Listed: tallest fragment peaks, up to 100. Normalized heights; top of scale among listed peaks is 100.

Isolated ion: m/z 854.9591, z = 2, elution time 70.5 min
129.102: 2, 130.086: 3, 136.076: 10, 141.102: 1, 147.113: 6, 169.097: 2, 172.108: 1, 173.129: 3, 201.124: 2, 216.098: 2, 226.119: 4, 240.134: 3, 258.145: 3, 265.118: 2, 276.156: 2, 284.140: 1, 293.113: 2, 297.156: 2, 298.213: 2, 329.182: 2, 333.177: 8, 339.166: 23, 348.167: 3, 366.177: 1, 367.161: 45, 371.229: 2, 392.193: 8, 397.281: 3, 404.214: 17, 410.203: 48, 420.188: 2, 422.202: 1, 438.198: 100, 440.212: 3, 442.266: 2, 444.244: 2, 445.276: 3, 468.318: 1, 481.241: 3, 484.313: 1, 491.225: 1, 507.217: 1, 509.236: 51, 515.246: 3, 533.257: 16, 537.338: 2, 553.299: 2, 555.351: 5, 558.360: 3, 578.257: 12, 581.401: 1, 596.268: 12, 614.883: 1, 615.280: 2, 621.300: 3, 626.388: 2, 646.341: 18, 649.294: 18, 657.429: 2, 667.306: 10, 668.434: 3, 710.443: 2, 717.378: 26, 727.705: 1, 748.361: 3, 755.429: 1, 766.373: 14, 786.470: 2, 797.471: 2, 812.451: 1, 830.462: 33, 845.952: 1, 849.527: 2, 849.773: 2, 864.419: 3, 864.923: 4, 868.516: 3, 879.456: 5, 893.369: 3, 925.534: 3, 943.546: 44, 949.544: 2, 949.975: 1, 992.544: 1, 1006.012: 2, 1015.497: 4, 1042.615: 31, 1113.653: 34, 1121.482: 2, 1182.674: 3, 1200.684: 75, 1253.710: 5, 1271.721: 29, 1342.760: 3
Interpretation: [Gln->pyro-Glu]-QTGPAASAVILALEAGEK
Assignment confidence: 98%
Alternatives: none
PTMs: cyclisation to pyroglutamate on the N-terminus; Molecular formula: C75H125N19O26; Calculated monoisotopic mass: 1707.9043 Da; Explained intensity: 87%; Bonds covered: 14 of 17; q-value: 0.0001; Organism: Synechocystis sp.; Neutral mass: 1707.904 Da
Assignments: 438.198 (b(5)) | 1200.684 (y(12)) | 509.236 (b(6)) | 410.203 (a(5)) | 367.161 (b(4)) | 943.546 (y(9)) | 1113.653 (y(11)) | 830.462 (y(8)) | 1042.615 (y(10)) | 1271.721 (y(13)) | 717.378 (y(7)) | 339.166 (a(4)) | 646.341 (y(6)) | 649.294 (b(8)-H2O) | 404.214 (y(4)) | 533.257 (y(5)) | 766.373 (b(9)) | 578.257 (b(7)-H2O) | 596.268 (b(7)) | 667.306 (b(8)) | 333.177 (y(3)) | 147.113 (y(1)) | 1253.710 (y(13)-H2O) | 879.456 (b(10)) | 226.119 (int GPA) | 258.145 (y(2)-H2O) | 240.134 (int PAA) | 481.241 (a(6)) | 748.361 (b(9)-H2O) | 515.246 (y(5)-H2O) | 130.086 (y(1)-NH3) | 397.281 (int AVIL) | 1182.674 (y(12)-H2O) | 925.534 (y(9)-H2O) | 1342.760 (y(14)) | 420.188 (b(5)-H2O) | 329.182 (int ASAV) | 371.229 (int SAVI) | 129.102 (y(1)-H2O) | 169.097 (int PA) | 276.156 (y(2)) | 297.156 (int GPAA) | 298.213 (int ILA) | 992.544 (b(11)) | 141.102 (int PA-CO) | 491.225 (b(6)-H2O) | 812.451 (y(8)-H2O) | 845.952 (precursor-H2O^2)
Apparently also in the isolation window: TVPEM[Oxidation]LQYDLDYEYEVIANLK, 3+, precursor 854.75. Ions: 201.124 (b(2)) | 445.276 (y(4)) | 558.360 (y(5)) | 657.429 (y(6)) | 786.470 (y(7))

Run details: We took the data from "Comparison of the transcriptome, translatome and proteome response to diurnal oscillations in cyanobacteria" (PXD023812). Source species: Synechocystis sp. PCC 6803 substr. GT-I. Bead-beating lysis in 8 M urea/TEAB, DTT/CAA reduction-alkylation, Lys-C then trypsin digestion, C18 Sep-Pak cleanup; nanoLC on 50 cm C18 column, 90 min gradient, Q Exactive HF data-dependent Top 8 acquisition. The sample: strain: PCC 6803 substrain GT-I; material: cells; medium: BG-11; setting: turbidostat photobioreactor, artificial day-night light regime, 7% CO2. The peptides come from proteins digested with trypsin. How were the spectra acquired? On Q Exactive HF, using HCD.